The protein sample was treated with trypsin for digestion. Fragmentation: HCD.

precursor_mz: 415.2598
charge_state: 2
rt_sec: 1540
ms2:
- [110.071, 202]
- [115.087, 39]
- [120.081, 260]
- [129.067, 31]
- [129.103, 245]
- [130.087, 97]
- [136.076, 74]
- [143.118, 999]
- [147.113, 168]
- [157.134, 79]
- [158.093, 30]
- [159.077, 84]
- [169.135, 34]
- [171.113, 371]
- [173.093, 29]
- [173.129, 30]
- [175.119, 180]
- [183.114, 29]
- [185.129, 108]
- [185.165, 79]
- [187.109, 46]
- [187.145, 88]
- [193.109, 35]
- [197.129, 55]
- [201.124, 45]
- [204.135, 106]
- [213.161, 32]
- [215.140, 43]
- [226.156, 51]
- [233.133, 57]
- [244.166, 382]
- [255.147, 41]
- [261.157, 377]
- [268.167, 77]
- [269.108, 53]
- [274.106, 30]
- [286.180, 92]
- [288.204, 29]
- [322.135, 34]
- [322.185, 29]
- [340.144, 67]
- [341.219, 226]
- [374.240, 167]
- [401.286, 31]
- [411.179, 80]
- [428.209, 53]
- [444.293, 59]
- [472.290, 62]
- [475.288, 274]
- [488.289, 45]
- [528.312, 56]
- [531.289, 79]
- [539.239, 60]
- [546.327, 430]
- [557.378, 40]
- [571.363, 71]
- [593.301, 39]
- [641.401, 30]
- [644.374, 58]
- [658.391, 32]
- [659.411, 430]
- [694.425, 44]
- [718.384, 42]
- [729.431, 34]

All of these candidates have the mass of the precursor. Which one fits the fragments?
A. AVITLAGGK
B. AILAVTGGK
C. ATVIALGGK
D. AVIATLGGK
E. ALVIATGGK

D

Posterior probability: 0.99
Assigned peaks:
129.103  y(1)-18
130.087  y(1)-17
143.118  a(2)
147.113  y(1)
157.134  int. IA-28
171.113  b(2)
173.093  int. AT
185.129  int. IA
185.165  int. VI-28
187.109  y(2)-17
187.145  int. TL-28
197.129  int. TL-18
204.135  y(2)
213.161  int. VI
215.140  int. TL
261.157  y(3)
374.240  y(4)
475.288  y(5)
528.312  y(6)-18
546.327  y(6)
641.401  y(7)-18
659.411  y(7)